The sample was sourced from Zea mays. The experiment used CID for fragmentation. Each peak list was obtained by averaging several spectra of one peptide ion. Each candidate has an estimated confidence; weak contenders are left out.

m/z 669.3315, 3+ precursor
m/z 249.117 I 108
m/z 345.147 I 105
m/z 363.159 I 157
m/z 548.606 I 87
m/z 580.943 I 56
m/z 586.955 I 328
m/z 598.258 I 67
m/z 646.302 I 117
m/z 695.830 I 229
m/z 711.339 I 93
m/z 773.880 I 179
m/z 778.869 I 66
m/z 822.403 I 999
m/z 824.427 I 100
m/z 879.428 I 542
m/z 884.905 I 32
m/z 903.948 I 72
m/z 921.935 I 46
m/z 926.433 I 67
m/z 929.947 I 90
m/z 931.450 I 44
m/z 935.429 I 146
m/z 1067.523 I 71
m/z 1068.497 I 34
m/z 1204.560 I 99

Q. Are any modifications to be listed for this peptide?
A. None.

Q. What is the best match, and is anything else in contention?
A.
1. FTNPGVVSHNEILEMYR [99%]

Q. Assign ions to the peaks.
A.
249.117 → b2
345.147 → b3-H2O
363.159 → b3
548.606 → y14³⁺
598.258 → y4
646.302 → y10²⁺
695.830 → y11²⁺
711.339 → y5
773.880 → y13²⁺
822.403 → y14²⁺
824.427 → y6
879.428 → y15²⁺
929.947 → y16²⁺
1067.523 → y8
1204.560 → y9